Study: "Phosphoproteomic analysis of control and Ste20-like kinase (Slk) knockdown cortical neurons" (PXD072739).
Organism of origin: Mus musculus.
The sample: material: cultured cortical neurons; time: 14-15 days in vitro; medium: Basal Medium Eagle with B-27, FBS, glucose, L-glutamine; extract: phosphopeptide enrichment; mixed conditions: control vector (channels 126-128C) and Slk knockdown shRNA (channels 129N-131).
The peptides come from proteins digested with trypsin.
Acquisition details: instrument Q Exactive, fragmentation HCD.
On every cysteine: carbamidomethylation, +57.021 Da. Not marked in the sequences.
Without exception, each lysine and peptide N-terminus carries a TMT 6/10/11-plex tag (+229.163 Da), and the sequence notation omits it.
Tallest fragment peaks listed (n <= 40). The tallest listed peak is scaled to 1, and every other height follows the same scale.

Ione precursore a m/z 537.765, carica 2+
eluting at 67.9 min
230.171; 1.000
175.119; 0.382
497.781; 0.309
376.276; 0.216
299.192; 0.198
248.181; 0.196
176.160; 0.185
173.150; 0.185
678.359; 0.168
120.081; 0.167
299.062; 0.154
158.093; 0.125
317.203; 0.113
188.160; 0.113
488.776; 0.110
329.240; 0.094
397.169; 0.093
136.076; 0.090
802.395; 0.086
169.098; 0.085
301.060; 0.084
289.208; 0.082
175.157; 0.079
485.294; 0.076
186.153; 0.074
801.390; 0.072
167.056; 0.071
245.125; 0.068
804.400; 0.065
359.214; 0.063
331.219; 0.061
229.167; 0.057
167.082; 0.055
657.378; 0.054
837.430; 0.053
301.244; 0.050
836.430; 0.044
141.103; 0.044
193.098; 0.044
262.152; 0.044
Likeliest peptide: S(ph)PAFTSR 0.90
Monoisotopic mass: 1073.5110 Da; Matched intensity: 41%; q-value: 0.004; Taxon: Mus musculus; Neutral mass: 1073.515 Da; Residues whose order the peaks leave open: P2-T5
Peak labels: cleaved tag = 230.171 | y1 = 175.119 | y6 = 678.359 | immonium F = 120.081 | y1-NH3 = 158.093 | parent-H3PO4++ = 488.776 | b1 = 397.169 | y2-NH3 = 245.125 | y2 = 262.152